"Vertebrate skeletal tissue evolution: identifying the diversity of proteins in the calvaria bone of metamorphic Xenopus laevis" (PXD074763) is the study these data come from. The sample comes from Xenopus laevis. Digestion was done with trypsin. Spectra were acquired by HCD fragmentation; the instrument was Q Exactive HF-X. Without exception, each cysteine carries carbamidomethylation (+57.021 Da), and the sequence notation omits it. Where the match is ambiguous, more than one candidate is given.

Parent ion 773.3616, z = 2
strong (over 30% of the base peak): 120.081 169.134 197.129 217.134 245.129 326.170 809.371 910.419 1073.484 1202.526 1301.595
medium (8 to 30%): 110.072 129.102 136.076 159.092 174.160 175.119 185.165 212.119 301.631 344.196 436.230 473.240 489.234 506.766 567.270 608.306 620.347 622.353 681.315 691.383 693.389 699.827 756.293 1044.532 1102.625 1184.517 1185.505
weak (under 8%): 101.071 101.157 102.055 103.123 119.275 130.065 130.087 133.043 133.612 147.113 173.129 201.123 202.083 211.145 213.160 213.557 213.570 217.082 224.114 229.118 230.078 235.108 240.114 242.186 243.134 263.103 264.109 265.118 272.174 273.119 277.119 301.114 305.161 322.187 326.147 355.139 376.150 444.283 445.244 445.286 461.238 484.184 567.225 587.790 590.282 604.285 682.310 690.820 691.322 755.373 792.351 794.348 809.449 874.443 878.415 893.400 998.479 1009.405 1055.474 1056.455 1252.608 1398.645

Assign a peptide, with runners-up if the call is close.
FPVEYTQNMNFR (confidence 0.99)

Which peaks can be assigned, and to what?
mz,ion
1202.526,y9
1073.484,y8
910.419,y7
1301.595,y10
245.129,b2
169.134,int. PV-CO
120.081,immonium F
217.134,a2
326.170,int. PVE
197.129,int. PV
809.371,y6
699.827,y11^2
681.315,y5
473.240,b4
175.119,y1
1184.517,y9-H2O
344.196,b3
136.076,immonium Y
567.270,y4
436.230,y3
1185.505,y9-NH3
489.234,int. PVEY
229.118,int. VE
1398.645,y11
201.123,int. VE-CO
445.244,a4
792.351,y6-NH3
322.187,y2
102.055,immonium E
1055.474,y8-H2O
590.282,int. PVEYT
1056.455,y8-NH3
265.118,int. YT
101.071,immonium Q
691.322,y11-H2O^2 isotope
690.820,y11-H2O^2
893.400,y7-NH3
305.161,y2-NH3

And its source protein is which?
LOC495373 protein (serpind1.S, Q4KLF2), residues 289 to 300; it is shared, with other genes numbering 4.

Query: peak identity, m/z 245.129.
The ion at m/z 245.129 is b2, corresponding to the first 2 residues (FP), charge 1+.

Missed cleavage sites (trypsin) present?
Count: 0.